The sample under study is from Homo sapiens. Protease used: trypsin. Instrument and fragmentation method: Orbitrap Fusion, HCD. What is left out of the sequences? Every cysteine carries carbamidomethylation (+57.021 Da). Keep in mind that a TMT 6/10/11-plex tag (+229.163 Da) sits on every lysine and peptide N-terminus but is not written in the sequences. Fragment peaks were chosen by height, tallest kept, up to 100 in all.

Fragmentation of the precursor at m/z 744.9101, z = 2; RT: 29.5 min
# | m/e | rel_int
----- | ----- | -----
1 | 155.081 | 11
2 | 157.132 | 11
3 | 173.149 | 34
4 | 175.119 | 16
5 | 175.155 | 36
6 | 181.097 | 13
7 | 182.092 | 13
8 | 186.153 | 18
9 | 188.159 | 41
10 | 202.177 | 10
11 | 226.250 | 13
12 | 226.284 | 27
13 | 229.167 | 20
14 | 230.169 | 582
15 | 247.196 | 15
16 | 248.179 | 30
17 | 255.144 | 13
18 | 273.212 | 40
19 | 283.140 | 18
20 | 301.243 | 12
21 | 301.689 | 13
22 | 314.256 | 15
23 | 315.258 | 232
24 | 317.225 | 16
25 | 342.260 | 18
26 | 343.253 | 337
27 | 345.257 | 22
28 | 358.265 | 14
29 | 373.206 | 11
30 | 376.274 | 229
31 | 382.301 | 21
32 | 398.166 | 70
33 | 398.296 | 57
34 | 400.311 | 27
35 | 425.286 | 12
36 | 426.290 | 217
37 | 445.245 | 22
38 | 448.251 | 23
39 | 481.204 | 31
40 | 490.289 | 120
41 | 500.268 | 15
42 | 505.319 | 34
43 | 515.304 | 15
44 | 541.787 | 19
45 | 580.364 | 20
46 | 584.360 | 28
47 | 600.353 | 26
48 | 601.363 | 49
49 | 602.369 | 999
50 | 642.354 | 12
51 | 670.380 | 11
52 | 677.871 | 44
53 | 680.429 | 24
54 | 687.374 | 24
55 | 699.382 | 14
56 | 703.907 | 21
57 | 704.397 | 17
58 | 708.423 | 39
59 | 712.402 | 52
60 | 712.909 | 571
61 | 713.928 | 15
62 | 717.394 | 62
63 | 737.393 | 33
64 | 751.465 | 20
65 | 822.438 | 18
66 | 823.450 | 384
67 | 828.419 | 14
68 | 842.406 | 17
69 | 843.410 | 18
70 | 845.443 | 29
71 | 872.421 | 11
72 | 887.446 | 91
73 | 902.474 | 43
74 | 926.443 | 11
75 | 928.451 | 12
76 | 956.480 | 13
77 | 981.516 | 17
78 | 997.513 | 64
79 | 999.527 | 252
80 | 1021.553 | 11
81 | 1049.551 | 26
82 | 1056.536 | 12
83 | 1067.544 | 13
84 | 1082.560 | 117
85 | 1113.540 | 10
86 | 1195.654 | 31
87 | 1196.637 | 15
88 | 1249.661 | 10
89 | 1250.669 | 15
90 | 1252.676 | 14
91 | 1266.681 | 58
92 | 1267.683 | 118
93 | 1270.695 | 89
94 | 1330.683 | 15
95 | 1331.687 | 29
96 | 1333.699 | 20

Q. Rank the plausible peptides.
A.
  LM[Oxidation]PGQDPEK (prob. 0.99)

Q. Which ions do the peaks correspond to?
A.
| m/z | ion |
|---|---|
| 602.369 | y(3) |
| 230.169 | intact tag |
| 712.909 | precursor-CH4SO++ |
| 823.450 | b(6)-CH4SO |
| 343.253 | b(1) |
| 999.527 | y(7) |
| 315.258 | a(1) |
| 376.274 | y(1) |
| 426.290 | b(2)-CH4SO |
| 490.289 | b(2) |
| 1082.560 | y(8)-CH4SO |
| 887.446 | b(6) |
| 398.166 | internal PGQD |
| 717.394 | y(4) |
| 902.474 | y(6) |
| 708.423 | b(5)-CH4SO |
| 505.319 | y(2) |
| 584.360 | y(3)-H2O |
| 580.364 | b(4)-CH4SO |
| 283.140 | internal PGQ |
| 981.516 | y(7)-H2O |
| 500.268 | y(7)++ |
| 828.419 | y(5)-NH3 |
| 699.382 | y(4)-H2O |
| 358.265 | y(1)-H2O |
| 155.081 | internal PG |
| 1113.540 | b(8) |

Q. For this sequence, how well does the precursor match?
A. The deviation from the calculated m/z of 744.9103 is -0.2 ppm.

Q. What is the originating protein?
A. Peptidyl-prolyl cis-trans isomerase FKBP10 (FKBP10, Q96AY3), residues 537 to 545.

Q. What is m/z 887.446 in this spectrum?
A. The m/z 887.446 peak is b(6), meaning the first 6 residues (LMPGQD), charge 1+.